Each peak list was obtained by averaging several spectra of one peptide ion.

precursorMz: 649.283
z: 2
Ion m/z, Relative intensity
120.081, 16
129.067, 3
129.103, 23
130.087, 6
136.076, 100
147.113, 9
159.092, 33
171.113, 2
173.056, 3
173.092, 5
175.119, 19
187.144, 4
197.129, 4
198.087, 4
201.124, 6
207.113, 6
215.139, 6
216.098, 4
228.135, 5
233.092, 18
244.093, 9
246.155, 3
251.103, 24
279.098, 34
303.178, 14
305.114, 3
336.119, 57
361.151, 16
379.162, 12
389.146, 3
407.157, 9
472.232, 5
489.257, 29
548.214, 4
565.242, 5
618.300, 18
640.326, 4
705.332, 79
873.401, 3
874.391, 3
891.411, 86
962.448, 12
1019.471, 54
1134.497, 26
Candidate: YDGAWSEWGAR (prob. 99%)
Mods: none
Molecular formula: C59H76N16O18
Theoretical neutral mass: 1296.5523 Da
Share of listed intensity explained: 81%
Taxon: Escherichia coli
Order not shown by the fragments: none
Interpreted peaks:
m/z 129.067: GA internal
m/z 136.076: immonium Y
m/z 159.092: immonium W
m/z 173.056: DG internal
m/z 175.119: y1
m/z 244.093: DGA internal
m/z 246.155: y2
m/z 251.103: a2
m/z 279.098: b2
m/z 303.178: y3
m/z 336.119: b3
m/z 379.162: a4
m/z 389.146: b4-H2O
m/z 407.157: b4
m/z 472.232: y4-NH3
m/z 489.257: y4
m/z 618.300: y5
m/z 705.332: y6
m/z 873.401: y7-H2O
m/z 874.391: y7-NH3
m/z 891.411: y7
m/z 962.448: y8
m/z 1019.471: y9
m/z 1134.497: y10

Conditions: The sample under study is from Escherichia coli. Fragmented using HCD.